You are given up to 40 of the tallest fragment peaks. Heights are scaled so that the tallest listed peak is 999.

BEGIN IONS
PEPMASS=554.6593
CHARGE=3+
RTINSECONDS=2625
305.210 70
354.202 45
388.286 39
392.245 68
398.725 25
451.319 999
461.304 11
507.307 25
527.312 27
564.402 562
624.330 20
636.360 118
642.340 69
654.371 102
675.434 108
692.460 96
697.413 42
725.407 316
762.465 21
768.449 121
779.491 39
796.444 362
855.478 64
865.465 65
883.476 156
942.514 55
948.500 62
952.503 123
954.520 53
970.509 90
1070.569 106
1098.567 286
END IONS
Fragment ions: 451.32 (y1) | 564.40 (y2) | 692.46 (y3) | 779.49 (y4) | 654.37 (b5) | 725.41 (b6) | 796.44 (b7) | 398.73 (b7(2+)) | 883.48 (b8) | 970.51 (b9) | 1098.57 (b10) | 675.43 (y3-NH3) | 762.47 (y4-NH3) | 636.36 (b5-H2O) | 354.20 (b6-H2O(2+)) | 865.47 (b8-H2O) | 952.50 (b9-H2O) | 697.41 (a6) | 768.45 (a7) | 855.48 (a8) | 942.51 (a9) | 1070.57 (a10)
Match: RIPWTAASSQLK[+304.2071]
Confidence: very high, 99%
Calculated mass: 1660.9585 Da | Precursor mass error: -1.5 ppm | Bond coverage: 7 of 11 | Taxon: Homo sapiens | Residues whose order the peaks leave open: R1-T5

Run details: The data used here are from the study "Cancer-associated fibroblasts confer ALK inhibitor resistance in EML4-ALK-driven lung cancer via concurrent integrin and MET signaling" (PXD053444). The biological material was derived from Homo sapiens. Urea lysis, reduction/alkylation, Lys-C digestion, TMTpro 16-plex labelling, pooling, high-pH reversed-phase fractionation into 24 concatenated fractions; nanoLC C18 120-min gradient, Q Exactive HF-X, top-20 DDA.